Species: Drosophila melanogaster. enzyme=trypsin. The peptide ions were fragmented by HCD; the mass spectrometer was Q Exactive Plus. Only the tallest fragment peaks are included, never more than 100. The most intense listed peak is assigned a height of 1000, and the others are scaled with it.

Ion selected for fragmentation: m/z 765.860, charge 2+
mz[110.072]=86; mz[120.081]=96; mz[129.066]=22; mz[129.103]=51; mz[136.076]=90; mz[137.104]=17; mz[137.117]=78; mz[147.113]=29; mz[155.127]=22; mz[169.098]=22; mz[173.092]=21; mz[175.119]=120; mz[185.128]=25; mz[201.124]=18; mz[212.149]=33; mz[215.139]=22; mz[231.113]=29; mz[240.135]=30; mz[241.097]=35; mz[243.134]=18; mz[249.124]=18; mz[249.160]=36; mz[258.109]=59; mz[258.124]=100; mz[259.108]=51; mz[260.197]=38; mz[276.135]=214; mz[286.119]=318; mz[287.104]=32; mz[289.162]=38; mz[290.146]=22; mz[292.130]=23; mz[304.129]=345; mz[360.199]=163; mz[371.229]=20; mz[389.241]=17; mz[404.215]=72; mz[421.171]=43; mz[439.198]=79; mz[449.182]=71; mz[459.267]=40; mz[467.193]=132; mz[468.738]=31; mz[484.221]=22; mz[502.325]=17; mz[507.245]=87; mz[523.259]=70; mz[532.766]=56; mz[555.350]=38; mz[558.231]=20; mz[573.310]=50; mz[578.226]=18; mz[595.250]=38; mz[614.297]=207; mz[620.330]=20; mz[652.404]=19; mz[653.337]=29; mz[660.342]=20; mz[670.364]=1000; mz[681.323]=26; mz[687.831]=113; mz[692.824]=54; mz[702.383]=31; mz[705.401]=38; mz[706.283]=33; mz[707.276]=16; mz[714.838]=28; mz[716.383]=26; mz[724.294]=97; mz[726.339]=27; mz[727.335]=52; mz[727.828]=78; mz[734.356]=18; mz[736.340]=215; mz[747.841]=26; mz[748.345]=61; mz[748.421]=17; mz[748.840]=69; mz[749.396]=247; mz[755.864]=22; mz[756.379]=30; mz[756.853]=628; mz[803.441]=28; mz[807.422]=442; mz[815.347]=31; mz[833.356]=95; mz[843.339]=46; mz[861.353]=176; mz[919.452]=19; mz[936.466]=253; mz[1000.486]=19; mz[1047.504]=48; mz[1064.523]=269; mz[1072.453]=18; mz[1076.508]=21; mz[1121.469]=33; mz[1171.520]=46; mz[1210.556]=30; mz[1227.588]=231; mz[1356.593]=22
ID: [+42.0106]-NFYQEHPNVANR (prob. 70%); else something else (prob. 30%)
Assigned peaks:
- 110.072: H immonium
- 120.081: F immonium
- 129.066: a1+
- 136.076: Y immonium
- 175.119: y1+
- 258.109: internal-QE
- 276.135: a2+
- 286.119: b2-H2O+
- 287.104: b2-NH3+
- 289.162: y2+
- 292.130: internal-YQ
- 304.129: b2+
- 360.199: y3+
- 404.215: y7++
- 421.171: internal-YQE
- 439.198: a3+
- 449.182: b3-H2O+
- 459.267: y4+
- 467.193: b3+
- 468.738: y8++
- 532.766: y9++
- 558.231: internal-YQEH
- 573.310: y5+
- 578.226: b4-NH3+
- 595.250: b4+
- 614.297: y10++
- 653.337: y6-NH3+
- 670.364: y6+
- 687.831: y11++
- 706.283: b5-H2O+
- 724.294: b5+
- 756.853: precursor-H2O++
- 807.422: y7+
- 833.356: a6+
- 843.339: b6-H2O+
- 861.353: b6+
- 936.466: y8+
- 1047.504: y9-NH3+
- 1064.523: y9+
- 1072.453: b8+
- 1171.520: b9+
- 1210.556: y10-NH3+
- 1227.588: y10+
- 1356.593: b11+